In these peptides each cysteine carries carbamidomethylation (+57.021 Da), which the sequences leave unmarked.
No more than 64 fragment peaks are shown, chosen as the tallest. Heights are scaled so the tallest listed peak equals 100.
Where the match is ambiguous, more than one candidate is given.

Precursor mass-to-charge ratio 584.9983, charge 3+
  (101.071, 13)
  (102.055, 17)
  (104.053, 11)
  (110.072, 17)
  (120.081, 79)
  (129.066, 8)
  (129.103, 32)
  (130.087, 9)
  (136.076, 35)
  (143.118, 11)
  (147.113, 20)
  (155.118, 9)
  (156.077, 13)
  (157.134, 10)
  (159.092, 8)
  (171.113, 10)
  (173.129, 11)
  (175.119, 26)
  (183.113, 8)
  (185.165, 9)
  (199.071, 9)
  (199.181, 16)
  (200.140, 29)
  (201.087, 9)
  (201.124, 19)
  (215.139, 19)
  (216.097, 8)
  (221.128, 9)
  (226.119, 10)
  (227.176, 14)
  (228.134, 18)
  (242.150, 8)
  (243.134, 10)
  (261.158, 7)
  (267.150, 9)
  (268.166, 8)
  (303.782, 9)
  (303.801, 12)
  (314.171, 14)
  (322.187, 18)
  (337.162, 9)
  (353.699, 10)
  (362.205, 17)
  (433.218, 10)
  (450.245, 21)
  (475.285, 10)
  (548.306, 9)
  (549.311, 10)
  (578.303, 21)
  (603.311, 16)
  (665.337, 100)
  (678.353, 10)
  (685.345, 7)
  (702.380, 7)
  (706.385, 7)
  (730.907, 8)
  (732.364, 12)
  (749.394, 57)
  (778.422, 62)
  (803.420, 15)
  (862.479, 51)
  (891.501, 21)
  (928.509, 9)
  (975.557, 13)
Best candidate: QAHLVEALLLSQQFR
Confidence in the match: very strong, 99%
Calculated mass: 1751.9683 Da
Share of listed intensity explained: 59%
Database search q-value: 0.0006
Neutral mass: 1751.973 Da
Order not shown by the fragments: Q1-H3
Ions assigned: 665.337 is y5+ | 120.081 is immonium F | 778.422 is y6+ | 749.394 is b7+ | 862.479 is b8+ | 175.119 is y1+ | 578.303 is y4+ | 450.245 is b4+ | 891.501 is y7+ | 201.124 is int(LS) | 322.187 is y2+ | 110.072 is immonium H | 102.055 is immonium E | 199.181 is int(LL-CO) | 314.171 is int(EAL) | 227.176 is int(LL) | 101.071 is a1+ | 975.557 is b9+ | 732.364 is b7-NH3+ | 173.129 is int(LS-CO) | 549.311 is b5+ | 433.218 is b4-NH3+ | 678.353 is b6+ | 337.162 is b3+ | 201.087 is int(EA) | 183.113 is int(LS-H2O) | 216.097 is int(SQ)

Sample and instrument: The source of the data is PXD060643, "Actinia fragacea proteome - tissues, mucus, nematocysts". The analysed material came from Actinia fragacea. Recorded for this sample: extract: SDT buffer protein extract, trypsin digest. Digestion protease: trypsin. Instrument and fragmentation method: Q Exactive HF, HCD.